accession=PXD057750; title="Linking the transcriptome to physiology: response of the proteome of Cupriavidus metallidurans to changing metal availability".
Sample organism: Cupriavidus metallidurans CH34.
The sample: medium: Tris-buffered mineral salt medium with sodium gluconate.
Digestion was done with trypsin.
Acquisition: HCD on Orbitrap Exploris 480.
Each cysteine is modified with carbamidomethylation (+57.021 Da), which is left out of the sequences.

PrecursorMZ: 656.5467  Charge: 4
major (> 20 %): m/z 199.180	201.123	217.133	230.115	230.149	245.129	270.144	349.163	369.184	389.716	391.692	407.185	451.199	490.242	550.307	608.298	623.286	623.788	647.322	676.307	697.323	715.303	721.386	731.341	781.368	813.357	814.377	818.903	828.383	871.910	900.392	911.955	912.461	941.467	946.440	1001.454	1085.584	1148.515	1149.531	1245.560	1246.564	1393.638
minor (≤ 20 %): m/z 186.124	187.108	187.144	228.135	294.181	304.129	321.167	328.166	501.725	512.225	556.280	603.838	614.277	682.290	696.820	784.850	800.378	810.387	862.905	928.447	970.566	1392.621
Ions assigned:
294.18: y2 +FK
608.30: y5 +GEQ
721.39: y6 +L
784.85: y14^2
828.38: y15^2 +S
647.32: b6
810.39: b7 +Y
1392.62: y12-H2O
696.82: y12-H2O^2
1246.56: y23-NH3^2
697.32: y12-H2O^2 M+1
First choice: NPGKYSYASSGTCGFGHMLGEQFK [80%]
Observed mass: 2622.158 Da